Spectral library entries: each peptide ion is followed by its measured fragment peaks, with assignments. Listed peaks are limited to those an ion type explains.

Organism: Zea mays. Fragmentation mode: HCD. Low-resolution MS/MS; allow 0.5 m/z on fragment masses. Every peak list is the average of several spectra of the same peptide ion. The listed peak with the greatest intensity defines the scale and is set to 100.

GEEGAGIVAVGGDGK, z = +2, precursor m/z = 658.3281
159.11 31.9 a2
298.16 11.8 b3-H2O
316.19 11.3 b3
319.21 9.5 y3
415.31 8.4 y5-H2O
426.27 9.0 b5-H2O
433.28 80.0 y5
483.29 7.5 b6-H2O
532.36 44.8 y6
533.26 8.9 y6 iso1
586.44 8.3 y7-NH3 or a7
596.37 13.3 b7-H2O
603.41 71.9 y7
604.40 12.8 y7 iso1
684.50 6.8 y8-H2O
702.49 100.0 y8
784.56 3.3 b9
815.57 20.8 y9
816.56 7.0 y9 iso1
872.61 80.6 y10
873.57 21.5 y10 iso1
943.61 19.0 y11
944.61 6.1 y11 iso1
1000.63 37.6 y12
1001.62 12.9 y12 iso1
1084.57 7.7 a13
1111.66 4.7 y13-H2O
1129.68 10.5 y13
Conf.: high

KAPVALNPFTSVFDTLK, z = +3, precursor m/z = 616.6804
147.14 14.9 y1
200.16 6.9 b2
260.22 10.5 y2
361.31 22.2 y3
362.30 6.1 y3 iso1
396.36 16.1 b4 or b8++
439.40 4.8 a5
450.35 10.4 b5-NH3
459.37 5.3 y4-NH3
467.38 33.7 b5
468.37 9.1 b5 iso1
476.33 13.7 y4
477.33 5.9 y4 iso1
552.44 10.7 a6
563.45 4.7 b6-NH3
569.06 25.3 y10-H2O++
580.45 28.0 b6
581.49 9.2 b6 iso1
623.45 53.2 y5
624.46 18.5 y5 iso1
676.56 4.9 b7-H2O
677.50 39.7 b7-NH3
678.51 11.5 b7-NH3 iso1
694.50 94.1 b7
695.48 31.2 b7 iso1
722.54 27.6 y6
723.51 10.4 y6 iso1
791.57 4.2 b8
809.53 52.4 y7
810.53 23.7 y7 iso1
892.60 10.7 y8-H2O
910.62 100.0 y8
911.58 40.6 y8 iso1
938.68 7.6 b9
1039.66 10.6 b10
1057.71 17.0 y9
1058.61 6.6 y9 iso1
1154.76 21.2 y10
1155.73 9.4 y10 iso1
Conf.: high

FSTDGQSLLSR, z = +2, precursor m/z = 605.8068
488.44 21.1 y4
703.52 35.7 y6
743.50 10.7 y7-NH3
760.53 100.0 y7
875.56 68.3 y8
958.56 8.2 y9-H2O
976.61 78.8 y9
977.59 22.9 y9 iso1
1063.61 38.2 y10
1064.63 13.8 y10 iso1
Conf.: high